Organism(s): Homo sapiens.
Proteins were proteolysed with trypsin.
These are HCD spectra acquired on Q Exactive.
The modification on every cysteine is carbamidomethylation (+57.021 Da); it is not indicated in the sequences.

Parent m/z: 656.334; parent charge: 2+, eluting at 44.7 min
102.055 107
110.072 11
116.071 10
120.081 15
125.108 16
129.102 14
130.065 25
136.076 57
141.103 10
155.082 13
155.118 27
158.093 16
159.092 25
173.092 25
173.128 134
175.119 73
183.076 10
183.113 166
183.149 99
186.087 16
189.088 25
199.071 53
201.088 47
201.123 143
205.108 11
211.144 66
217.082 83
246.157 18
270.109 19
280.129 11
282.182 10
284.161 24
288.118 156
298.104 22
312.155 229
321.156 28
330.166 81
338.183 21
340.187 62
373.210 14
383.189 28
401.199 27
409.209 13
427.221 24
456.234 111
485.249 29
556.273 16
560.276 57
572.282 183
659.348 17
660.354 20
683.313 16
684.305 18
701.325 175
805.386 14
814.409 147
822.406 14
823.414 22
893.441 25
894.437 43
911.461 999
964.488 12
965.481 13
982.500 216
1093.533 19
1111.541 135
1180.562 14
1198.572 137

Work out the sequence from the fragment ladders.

Given a precursor m/z of 656.334 and a charge of 2+, the neutral mass equals 1310.653 Da.

Beginning at water plus a proton (19.018), read the y ions from the C-terminus:
y1 175.119: +156.101 = R
y2 338.183: +163.064 = Y
y3 485.249: +147.066 = F
y4 572.282: +87.033 = S
y5 701.325: +129.043 = E
y6 814.409: +113.084 = L/I
y7 911.461: +97.052 = P
y8 982.500: +71.039 = A
y9 1111.541: +129.041 = E
y10 1198.572: +87.031 = S
Remaining mass between the last y ion and MH+: 113.09 = L/I

From the N-terminus, the b series, with one proton (1.007) as its origin:
b2 201.123: +200.116 = a gap (could be L/I + S, or T + V, in either order)
b3 330.166: +129.043 = E
b4 401.199: +71.033 = A

Peptide: LSEAPLESFYR | calculated mass: 1310.651 Da. Telling L from I takes more than these masses.

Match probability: 99%
Peak annotations: 175.119: y1+, 338.183: y2+, 485.249: y3+, 572.282: y4+, 701.325: y5+, 814.409: y6+, 911.461: y7+, 456.234: y7++, 982.500: y8+, 1111.541: y9+, 556.273: y9++, 1198.572: y10+, 201.123: b2+, 330.166: b3+, 401.199: b4+, 158.093: y1-NH3+, 321.156: y2-NH3+, 683.313: y5-H2O+, 684.305: y5-NH3+, 894.437: y7-NH3+, 964.488: y8-H2O+, 1093.533: y9-H2O+, 1180.562: y10-H2O+, 183.113: b2-H2O+, 312.155: b3-H2O+, 383.189: b4-H2O+, 173.128: a2+, 373.210: a4+, 173.092: EA-CO internal, 183.076: EA-H2O internal, 183.149: PL-CO internal, 189.088: SE-CO internal, 199.071: SE-H2O internal, 201.088: EA internal, 211.144: PL internal, 217.082: SE internal, 270.109: SEA-H2O internal, 282.182: APL internal, 288.118: SEA internal, 340.187: PLE internal, 427.221: PLES internal, 102.055: immonium E, 120.081: immonium F, 136.076: immonium Y